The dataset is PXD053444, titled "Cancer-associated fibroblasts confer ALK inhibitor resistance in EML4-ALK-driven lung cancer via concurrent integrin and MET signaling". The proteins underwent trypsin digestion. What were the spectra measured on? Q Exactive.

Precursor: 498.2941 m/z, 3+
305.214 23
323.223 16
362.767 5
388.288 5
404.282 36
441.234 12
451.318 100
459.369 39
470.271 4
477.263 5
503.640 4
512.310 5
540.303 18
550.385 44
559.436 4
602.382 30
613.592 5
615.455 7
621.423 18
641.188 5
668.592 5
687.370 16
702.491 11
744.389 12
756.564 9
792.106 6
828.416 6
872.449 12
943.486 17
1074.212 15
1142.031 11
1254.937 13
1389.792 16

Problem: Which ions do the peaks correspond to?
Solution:
* 451.318 = y1 +K[TMTpro]
* 550.385 = y2 +V
* 621.423 = y3 +A
* 441.234 = b3 +FRH
* 540.303 = b4 +V
* 687.370 = b5 +F
* 744.389 = b6 +G
* 872.449 = b7 +Q
* 943.486 = b8 +A
* 512.310 = a4
* 305.214 = cleaved tag

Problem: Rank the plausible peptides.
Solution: FRHVFGQAVK[TMTpro] 99%

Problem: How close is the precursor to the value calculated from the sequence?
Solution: Calc. m/z 498.2951, error -2.0 ppm.

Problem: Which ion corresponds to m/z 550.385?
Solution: At m/z 550.385 the ion is y2, which denotes the last 2 residues (VK), charge 1+.

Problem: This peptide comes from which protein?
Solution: Coronin-1C (CORO1C, Q9ULV4), residues 10 to 19.